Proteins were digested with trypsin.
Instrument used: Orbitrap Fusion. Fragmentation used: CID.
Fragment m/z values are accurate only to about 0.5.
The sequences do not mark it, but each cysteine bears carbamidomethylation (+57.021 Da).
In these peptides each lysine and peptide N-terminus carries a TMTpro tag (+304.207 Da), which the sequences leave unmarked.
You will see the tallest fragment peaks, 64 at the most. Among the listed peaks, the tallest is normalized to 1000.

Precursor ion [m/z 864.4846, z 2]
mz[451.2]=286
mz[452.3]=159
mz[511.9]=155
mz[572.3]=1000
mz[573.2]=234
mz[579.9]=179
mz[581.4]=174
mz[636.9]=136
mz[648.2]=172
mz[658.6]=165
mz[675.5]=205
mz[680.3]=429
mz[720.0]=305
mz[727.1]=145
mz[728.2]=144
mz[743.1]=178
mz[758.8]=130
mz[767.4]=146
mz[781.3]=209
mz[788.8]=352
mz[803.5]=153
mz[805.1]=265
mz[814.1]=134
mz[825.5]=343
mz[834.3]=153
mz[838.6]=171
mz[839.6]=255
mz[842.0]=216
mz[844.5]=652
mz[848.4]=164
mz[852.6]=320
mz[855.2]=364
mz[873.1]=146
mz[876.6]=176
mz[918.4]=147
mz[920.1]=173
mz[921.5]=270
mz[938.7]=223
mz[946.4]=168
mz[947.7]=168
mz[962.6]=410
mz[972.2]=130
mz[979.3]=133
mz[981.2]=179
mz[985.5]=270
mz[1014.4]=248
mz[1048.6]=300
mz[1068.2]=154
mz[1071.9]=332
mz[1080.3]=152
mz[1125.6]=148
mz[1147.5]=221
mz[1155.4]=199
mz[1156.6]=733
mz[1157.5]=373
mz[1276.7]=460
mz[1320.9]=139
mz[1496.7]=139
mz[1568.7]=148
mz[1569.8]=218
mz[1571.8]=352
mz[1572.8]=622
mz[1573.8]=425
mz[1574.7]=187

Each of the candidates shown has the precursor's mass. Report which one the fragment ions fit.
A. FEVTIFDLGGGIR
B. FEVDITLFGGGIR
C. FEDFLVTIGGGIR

A, which is FEVTIFDLGGGIR. How many b and y ions match? 11 for A, 6 for B and 6 for C.

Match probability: 99%
Assigned peaks:
- 572.3: y6
- 573.2: y6 13C
- 581.4: b2
- 680.3: b3
- 781.3: b4
- 834.3: y8
- 855.2: parent-H2O 2+
- 876.6: b5-H2O
- 1048.6: y10
- 1147.5: y11
- 1156.6: b7
- 1157.5: b7 13C
- 1276.7: y12